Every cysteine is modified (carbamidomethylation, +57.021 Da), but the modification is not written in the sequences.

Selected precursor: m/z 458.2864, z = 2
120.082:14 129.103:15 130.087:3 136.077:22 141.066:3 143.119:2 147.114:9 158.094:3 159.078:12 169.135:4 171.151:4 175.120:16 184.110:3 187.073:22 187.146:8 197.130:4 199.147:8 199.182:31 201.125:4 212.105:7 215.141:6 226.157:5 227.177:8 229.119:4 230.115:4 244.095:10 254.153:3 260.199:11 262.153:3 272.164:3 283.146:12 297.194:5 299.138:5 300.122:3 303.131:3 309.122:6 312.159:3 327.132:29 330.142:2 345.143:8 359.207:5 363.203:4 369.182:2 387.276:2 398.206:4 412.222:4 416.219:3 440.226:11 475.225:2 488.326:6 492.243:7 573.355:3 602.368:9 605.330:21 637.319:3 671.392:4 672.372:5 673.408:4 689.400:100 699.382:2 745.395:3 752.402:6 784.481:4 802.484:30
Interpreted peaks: {"y1": 175.120, "y3": 387.276, "y4": 488.326, "y5": 602.368, "y6": 689.400, "y7": 802.484, "b2": 227.177, "y1-NH3": 158.094, "y6-H2O": 671.392, "y6-NH3": 672.372, "y7-H2O": 784.481, "a2": 199.182, "internal-SNT": 303.131, "internal-LSNT": 416.219}
ID: ILSNTLVR, probability 99%
Elemental formula: C40H74N12O12
Error: +3.6 ppm
Order taken from the database: L6-V7

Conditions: Proteolytic enzyme: trypsin. The fragmentation method was HCD, and the measurements were made on Orbitrap Fusion Lumos.